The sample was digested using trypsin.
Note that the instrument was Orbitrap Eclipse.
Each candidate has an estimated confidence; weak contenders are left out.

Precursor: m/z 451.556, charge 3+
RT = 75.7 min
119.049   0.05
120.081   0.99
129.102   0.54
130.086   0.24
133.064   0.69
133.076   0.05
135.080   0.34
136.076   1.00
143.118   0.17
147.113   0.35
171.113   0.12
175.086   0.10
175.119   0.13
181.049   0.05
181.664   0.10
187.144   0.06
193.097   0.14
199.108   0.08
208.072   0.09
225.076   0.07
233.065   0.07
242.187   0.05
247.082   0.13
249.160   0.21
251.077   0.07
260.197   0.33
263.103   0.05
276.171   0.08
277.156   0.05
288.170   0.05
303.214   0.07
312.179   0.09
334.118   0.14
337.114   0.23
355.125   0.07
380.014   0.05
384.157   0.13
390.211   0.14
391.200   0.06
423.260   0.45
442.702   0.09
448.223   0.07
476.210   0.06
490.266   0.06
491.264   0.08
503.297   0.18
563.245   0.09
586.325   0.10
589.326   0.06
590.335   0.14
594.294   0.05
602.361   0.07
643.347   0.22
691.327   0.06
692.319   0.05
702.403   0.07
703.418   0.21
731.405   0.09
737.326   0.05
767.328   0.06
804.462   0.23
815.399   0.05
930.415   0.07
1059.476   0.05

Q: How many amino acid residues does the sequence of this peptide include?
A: 11 residues long.

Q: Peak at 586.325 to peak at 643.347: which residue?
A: Measured gap 57.022 versus residue mass 57.021: a match to glycine (G).

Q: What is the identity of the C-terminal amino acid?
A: Lysine, symbol K.

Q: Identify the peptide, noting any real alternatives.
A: {"FKFDGDGYYLK": "99%"}

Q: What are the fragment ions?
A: 120.081 -> immonium F, 129.102 -> y1-H2O, 130.086 -> y1-NH3, 136.076 -> immonium Y, 147.113 -> y1, 242.187 -> y2-H2O, 260.197 -> y2, 276.171 -> b2, 384.157 -> internal GYY, 391.200 -> internal KFD, 423.260 -> y3, 448.223 -> internal KFDG, 586.325 -> y4, 594.294 -> y10-H2O 2+, 643.347 -> y5, 767.328 -> b7, 815.399 -> y7, 930.415 -> b8, 1059.476 -> y9-H2O

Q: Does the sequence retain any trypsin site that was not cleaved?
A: n = 1; after K2.